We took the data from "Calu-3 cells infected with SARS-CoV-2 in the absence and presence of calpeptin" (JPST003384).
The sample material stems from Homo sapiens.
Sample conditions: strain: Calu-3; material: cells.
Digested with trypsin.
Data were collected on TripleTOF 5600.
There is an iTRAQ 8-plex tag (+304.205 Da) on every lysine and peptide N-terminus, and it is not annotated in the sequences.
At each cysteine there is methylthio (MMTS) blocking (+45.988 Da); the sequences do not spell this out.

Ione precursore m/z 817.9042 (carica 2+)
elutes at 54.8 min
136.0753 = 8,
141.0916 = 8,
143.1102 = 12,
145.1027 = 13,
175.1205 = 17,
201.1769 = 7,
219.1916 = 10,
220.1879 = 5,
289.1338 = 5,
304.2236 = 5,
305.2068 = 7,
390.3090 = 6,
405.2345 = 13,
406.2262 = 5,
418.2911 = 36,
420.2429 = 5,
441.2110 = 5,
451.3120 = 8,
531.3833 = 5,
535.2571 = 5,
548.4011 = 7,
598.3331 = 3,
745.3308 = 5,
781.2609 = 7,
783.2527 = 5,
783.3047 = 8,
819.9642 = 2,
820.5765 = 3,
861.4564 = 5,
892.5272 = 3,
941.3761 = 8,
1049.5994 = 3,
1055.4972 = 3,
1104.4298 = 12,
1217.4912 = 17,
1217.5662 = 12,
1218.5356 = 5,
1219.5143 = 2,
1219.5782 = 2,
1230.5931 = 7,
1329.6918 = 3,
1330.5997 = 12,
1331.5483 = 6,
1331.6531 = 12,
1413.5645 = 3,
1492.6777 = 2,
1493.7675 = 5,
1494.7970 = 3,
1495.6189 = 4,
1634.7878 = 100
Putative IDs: {"ILYSQCGDVMR": 0.98}
Modifications: only the fixed ones; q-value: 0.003; Residues whose order the peaks leave open: S4-D8, V9-M10
Assignments: 175.1205 [y1], 405.2345 [y3], 941.3761 [y8], 1104.4298 [y9], 1217.4912 [y10], 418.2911 [b1], 531.3833 [b2], 1230.5931 [b8], 289.1338 [y2-NH3], 892.5272 [b5-NH3], 390.3090 [a1], 136.0753 [Imm-Y]